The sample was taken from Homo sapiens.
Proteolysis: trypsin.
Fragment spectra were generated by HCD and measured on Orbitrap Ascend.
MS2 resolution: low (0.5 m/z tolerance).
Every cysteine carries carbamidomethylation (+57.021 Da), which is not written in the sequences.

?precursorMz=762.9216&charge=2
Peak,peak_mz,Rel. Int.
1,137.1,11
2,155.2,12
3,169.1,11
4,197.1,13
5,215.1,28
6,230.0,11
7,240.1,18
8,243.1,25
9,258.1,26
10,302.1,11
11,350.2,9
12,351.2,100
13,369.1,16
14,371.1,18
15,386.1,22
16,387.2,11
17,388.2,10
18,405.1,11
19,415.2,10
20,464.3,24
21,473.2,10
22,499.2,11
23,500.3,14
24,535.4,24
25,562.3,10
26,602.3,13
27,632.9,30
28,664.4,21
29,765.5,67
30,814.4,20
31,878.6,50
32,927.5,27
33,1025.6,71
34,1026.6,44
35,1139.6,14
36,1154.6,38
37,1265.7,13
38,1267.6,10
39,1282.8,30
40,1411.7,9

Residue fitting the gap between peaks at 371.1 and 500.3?
Gap: 129.2 | Match: glutamate (E) | Residue mass: 129.0

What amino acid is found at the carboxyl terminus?
K, lysine.

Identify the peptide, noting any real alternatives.
IEQEFLTEALPVK(+8) - 0.99

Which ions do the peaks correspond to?
y3 = 351.2, y9 = 1025.6, y7 = 765.5, y8 = 878.6, y9 iso1 = 1026.6, y10 = 1154.6, y11-H2O++ = 632.9, y11 = 1282.8, a2 = 215.1, b2 = 243.1, y5 = 535.4, y4 = 464.3, y6 = 664.4, b3 = 371.1, b4 = 500.3, y11-NH3 = 1265.7, y1 = 155.2, y1-H2O = 137.1, y12 = 1411.7

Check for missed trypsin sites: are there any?
It has none.